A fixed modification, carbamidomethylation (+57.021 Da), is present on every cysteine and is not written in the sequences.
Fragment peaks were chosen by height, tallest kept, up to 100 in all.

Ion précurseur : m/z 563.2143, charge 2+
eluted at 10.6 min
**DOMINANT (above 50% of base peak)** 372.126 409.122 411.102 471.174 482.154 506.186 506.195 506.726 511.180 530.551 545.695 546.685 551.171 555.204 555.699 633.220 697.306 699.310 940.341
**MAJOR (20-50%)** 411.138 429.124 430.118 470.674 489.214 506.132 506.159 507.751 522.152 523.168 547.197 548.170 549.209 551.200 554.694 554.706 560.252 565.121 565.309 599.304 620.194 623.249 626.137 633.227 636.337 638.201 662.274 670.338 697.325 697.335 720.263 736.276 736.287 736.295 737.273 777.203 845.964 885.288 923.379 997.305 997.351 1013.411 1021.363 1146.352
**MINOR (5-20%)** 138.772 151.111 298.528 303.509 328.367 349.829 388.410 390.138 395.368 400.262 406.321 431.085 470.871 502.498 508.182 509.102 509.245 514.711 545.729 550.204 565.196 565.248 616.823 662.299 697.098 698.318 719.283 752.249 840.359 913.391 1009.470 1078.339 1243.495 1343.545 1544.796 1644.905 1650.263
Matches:
1. NAY[Phospho]HAVY[Phospho]K - 99%
Mods: phosphorylation on Y3 and phosphorylation on Y7
Error: +4.2 ppm
Cleavages seen: 6 of 7
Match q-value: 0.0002
Protein: Nck-associated protein 1 (NCKAP1, Q9Y2A7)
Protein's organism: Homo sapiens
Measured neutral mass: 1124.414 Da
Order not shown by the fragments: Y7-K8
Assignments: y5 697.306, b3-H2O 411.102, y7^2 506.195, y6 940.341, y3 489.214, precursor-NH3^2 554.694, b3 429.124, y6^2 470.674, b4-H2O 548.170, y4 560.252, b5-NH3 620.194, b6 736.276, y2 390.138

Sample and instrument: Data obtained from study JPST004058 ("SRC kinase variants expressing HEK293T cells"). The biological material was derived from Homo sapiens. Recorded for this sample: strain: HEK293T; material: cell lysate; extract: TiO2 phosphopeptide enrichment. Digestion was done with trypsin.